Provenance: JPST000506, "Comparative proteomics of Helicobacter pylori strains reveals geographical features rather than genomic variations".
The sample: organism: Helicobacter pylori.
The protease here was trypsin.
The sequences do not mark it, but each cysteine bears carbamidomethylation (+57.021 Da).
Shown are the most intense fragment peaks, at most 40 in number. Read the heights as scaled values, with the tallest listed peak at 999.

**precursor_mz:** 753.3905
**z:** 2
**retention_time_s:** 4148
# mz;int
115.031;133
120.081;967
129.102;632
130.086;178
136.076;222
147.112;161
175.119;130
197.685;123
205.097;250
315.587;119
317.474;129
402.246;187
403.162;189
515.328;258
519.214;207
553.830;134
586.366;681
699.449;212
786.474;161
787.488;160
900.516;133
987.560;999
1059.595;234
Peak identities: 175.12 (y1), 402.25 (y3), 515.33 (y4), 586.37 (y5), 699.45 (y6), 786.47 (y7), 900.52 (y8), 987.56 (y9), 205.10 (b2), 519.21 (b5), 120.08 (F immonium)
Possible identities:
- FGENASNSLALNLR, probability 0.99
Modifications: none; Calculated mass: 1504.7634 Da; Precursor error: +2.0 ppm; Intensity explained: 63%; Protein's organism: Helicobacter pylori; Order not fixed by the main ion series: F1-G2, E3-A5, N12-L13